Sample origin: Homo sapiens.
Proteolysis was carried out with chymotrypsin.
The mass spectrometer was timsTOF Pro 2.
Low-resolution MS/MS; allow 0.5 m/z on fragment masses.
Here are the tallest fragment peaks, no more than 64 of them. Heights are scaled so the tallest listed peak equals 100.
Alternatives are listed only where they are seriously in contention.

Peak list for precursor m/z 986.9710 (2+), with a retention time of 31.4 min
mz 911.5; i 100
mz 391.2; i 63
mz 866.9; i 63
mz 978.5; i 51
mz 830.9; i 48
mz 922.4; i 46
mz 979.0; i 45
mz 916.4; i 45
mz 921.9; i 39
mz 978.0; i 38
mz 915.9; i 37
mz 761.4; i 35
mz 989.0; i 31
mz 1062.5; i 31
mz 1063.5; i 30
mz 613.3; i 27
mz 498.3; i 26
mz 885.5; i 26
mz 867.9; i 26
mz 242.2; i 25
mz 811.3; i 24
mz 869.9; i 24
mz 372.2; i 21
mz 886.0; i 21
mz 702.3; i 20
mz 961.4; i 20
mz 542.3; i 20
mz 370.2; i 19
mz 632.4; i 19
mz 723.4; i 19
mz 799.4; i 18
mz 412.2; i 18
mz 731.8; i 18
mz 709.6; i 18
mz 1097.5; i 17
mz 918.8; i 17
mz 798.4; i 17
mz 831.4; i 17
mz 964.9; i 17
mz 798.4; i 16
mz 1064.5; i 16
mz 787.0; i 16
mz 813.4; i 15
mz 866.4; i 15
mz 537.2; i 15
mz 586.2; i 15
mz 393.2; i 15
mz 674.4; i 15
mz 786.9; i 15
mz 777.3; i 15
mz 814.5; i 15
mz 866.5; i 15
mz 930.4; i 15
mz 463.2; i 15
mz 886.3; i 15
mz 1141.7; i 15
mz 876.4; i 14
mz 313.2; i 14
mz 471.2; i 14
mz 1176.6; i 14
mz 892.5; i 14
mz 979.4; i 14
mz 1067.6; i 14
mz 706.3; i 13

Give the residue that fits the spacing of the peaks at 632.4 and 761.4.
Gap of 129.0 observed, consistent with residue mass 129.0 for glutamate (E).

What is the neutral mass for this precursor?
Neutral mass = 2 × (m/z − 1.00728) = 1971.927 Da.

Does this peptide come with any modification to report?
No, none.

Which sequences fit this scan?
AAVAGQDGQIDADELQRCL
Estimated probability: 99%

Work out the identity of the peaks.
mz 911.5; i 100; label b10+
mz 391.2; i 63; label y3+
mz 866.9; i 63; label n/a
mz 978.5; i 51; label precursor-H2O++
mz 830.9; i 48; label y15++
mz 922.4; i 46; label n/a
mz 979.0; i 45; label precursor-NH3++
mz 916.4; i 45; label n/a
mz 921.9; i 39; label n/a
mz 978.0; i 38; label n/a
mz 915.9; i 37; label y17++
mz 761.4; i 35; label y6+
mz 989.0; i 31; label n/a
mz 1062.5; i 31; label y9+
mz 1063.5; i 30; label n/a
mz 613.3; i 27; label b7+
mz 498.3; i 26; label b6+
mz 885.5; i 26; label n/a
mz 867.9; i 26; label n/a
mz 242.2; i 25; label b3+
mz 811.3; i 24; label n/a
mz 869.9; i 24; label n/a
mz 372.2; i 21; label n/a
mz 886.0; i 21; label n/a
mz 702.3; i 20; label n/a
mz 961.4; i 20; label n/a
mz 542.3; i 20; label n/a
mz 370.2; i 19; label b5+
mz 632.4; i 19; label y5+
mz 723.4; i 19; label n/a
mz 799.4; i 18; label n/a
mz 412.2; i 18; label n/a
mz 731.8; i 18; label n/a
mz 709.6; i 18; label n/a
mz 1097.5; i 17; label b12+
mz 918.8; i 17; label n/a
mz 798.4; i 17; label b9+
mz 831.4; i 17; label n/a
mz 964.9; i 17; label n/a
mz 798.4; i 16; label n/a
mz 1064.5; i 16; label n/a
mz 787.0; i 16; label n/a
mz 813.4; i 15; label n/a
mz 866.4; i 15; label y16++
mz 537.2; i 15; label n/a
mz 586.2; i 15; label n/a
mz 393.2; i 15; label n/a
mz 674.4; i 15; label n/a
mz 786.9; i 15; label n/a
mz 777.3; i 15; label n/a
mz 814.5; i 15; label n/a
mz 866.5; i 15; label n/a
mz 930.4; i 15; label n/a
mz 463.2; i 15; label n/a
mz 886.3; i 15; label n/a
mz 1141.7; i 15; label n/a
mz 876.4; i 14; label y7+
mz 313.2; i 14; label b4+
mz 471.2; i 14; label n/a
mz 1176.6; i 14; label n/a
mz 892.5; i 14; label n/a
mz 979.4; i 14; label n/a
mz 1067.6; i 14; label n/a
mz 706.3; i 13; label n/a

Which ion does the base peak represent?
The ion b10+ gives the peak at m/z 911.5; it corresponds to the first 10 residues (AAVAGQDGQI), charge 1+.

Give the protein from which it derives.
Sorcin (SRI, P30626), residues 40 to 58.

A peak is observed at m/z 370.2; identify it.
You are looking at b5+ at m/z 370.2, which corresponds to the first 5 residues (AAVAG), charge 1+.